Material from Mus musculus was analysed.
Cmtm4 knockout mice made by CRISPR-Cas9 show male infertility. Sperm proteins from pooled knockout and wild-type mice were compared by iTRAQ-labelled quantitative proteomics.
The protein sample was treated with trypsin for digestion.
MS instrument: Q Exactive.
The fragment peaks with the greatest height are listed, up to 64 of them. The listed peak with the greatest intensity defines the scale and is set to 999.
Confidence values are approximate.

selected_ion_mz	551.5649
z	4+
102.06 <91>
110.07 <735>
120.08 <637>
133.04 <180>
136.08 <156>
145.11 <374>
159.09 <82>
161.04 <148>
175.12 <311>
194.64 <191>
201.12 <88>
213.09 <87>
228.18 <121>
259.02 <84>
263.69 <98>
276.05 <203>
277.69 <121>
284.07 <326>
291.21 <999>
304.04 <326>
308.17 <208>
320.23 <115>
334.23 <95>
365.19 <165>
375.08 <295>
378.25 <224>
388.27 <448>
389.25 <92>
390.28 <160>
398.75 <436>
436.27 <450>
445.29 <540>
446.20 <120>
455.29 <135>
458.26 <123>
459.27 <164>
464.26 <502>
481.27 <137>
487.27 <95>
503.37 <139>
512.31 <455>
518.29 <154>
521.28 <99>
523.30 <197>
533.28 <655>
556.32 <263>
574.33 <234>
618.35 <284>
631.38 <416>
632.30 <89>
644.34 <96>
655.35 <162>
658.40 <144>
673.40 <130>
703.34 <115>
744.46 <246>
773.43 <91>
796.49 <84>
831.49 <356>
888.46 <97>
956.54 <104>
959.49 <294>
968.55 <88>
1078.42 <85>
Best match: [iTRAQ4plex]-K[iTRAQ4plex]HLEINPDHSIIETLR (99%)
Modified residues: an iTRAQ 4-plex tag on the N-terminus and an iTRAQ 4-plex tag on K1
Molecular formula: C92[13C]6H163N27[15N]2O28
Theoretical neutral mass: 2202.2364 Da
Precursor error: -2.7 ppm
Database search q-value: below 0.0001
Organism: Mus musculus
Residues the ladder does not order: K1-H2, P7-D8, T14-L15
Peaks accounted for:
175.12 → y1
389.25 → y3
518.29 → y4
631.38 → y5
744.46 → y6
831.49 → y7
968.55 → y8
277.69 → b2²⁺
334.23 → b3²⁺
796.49 → b4
398.75 → b4²⁺
455.29 → b5²⁺
512.31 → b6²⁺
618.35 → b8²⁺
458.26 → b9³⁺
487.27 → b10³⁺
533.28 → y9-H2O²⁺
102.06 → imm E
110.07 → imm H
145.11 → tag ion